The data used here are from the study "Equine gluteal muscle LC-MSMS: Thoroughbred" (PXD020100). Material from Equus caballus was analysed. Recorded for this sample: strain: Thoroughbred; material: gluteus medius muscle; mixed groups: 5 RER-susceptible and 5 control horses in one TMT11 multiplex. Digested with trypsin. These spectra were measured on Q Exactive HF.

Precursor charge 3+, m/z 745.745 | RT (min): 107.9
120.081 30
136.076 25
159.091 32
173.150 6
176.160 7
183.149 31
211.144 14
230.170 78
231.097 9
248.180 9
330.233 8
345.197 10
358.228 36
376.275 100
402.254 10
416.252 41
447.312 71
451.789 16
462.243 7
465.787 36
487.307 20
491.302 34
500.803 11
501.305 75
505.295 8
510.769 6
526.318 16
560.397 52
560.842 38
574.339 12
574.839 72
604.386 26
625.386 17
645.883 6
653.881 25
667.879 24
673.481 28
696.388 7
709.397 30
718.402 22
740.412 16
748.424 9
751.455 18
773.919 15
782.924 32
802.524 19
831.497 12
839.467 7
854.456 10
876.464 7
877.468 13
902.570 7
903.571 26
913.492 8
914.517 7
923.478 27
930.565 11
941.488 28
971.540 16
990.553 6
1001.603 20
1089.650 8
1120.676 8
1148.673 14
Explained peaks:
immonium F: 120.081
immonium Y: 136.076
intact tag: 230.170
a1: 330.233
b1: 358.228
y1: 376.275
y2: 491.302
b3: 526.318
y3: 604.386
b4: 625.386
b5: 740.412
y12 2+: 748.424
y4: 751.455
b7: 854.456
a8: 913.492
y5: 914.517
b8-H2O: 923.478
b8: 941.488
y6: 971.540
Top hit: (tmt)-QPAVDGGSPILGYFIDK(tmt), probability 0.99
Modified residues: a TMT 6/10/11-plex tag on the N-terminus and a TMT 6/10/11-plex tag on K17
Calculated mass: 2234.2353 Da
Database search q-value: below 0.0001
From protein: Myomesin-1 (MYOM1, A0A9L0SLX0)
Protein's organism: Equus caballus
Neutral mass: 2234.213 Da
Order not fixed by the main ion series: P2-A3, P9-L11
Probably mixed in: (tmt)-DK(tmt)EVAFWTELLAK(tmt), charge 3, m/z 746.44; its peaks: y2 447.312, y3 560.397, y4 673.481, y5 802.524, b3 831.497, y6 903.571, b4 930.565, b5 1001.603, y7 1089.650, b6 1148.673